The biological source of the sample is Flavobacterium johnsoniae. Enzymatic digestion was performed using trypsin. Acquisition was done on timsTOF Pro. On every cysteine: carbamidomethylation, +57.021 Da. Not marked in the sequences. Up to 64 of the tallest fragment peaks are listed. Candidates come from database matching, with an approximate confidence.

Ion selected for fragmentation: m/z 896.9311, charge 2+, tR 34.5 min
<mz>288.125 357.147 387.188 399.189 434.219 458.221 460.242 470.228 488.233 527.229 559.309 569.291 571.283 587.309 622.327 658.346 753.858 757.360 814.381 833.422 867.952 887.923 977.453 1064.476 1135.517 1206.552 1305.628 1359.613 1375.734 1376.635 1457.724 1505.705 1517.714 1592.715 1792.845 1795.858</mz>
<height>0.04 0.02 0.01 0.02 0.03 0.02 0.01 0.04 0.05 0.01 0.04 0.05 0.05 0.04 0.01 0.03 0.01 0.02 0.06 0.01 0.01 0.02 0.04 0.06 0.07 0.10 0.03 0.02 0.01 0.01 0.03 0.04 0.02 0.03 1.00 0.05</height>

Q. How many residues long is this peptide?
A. Residue count: 17.

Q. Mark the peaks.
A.
434.22  y4
571.28  y5
757.36  y6
814.38  y7
977.45  y8
1064.48  y9
1135.52  y10
1206.55  y11
1305.63  y12
1376.64  y13
1505.71  y14
1592.72  y15
488.23  b5
587.31  b6
658.35  b7
1359.61  b13
399.19  b4-H2O
470.23  b5-H2O
569.29  b6-H2O
460.24  a5
559.31  a6
887.92  prec-H2O 2+
1792.85  prec
387.19  internal-SEAV

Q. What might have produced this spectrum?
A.
* SLSEAVAASYGWHGAMR (99%)

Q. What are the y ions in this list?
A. y4, y5, y6, y7, y8, y9, y10, y11, y12, y13, y14 and y15.

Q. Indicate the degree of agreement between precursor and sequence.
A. By calculation the m/z is 896.9254, which means an error of +6.4 ppm.

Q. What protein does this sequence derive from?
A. Multifunctional fusion protein (secDF, Q5I6C2), residues 577 to 593; number of other genes with the same peptide: 1.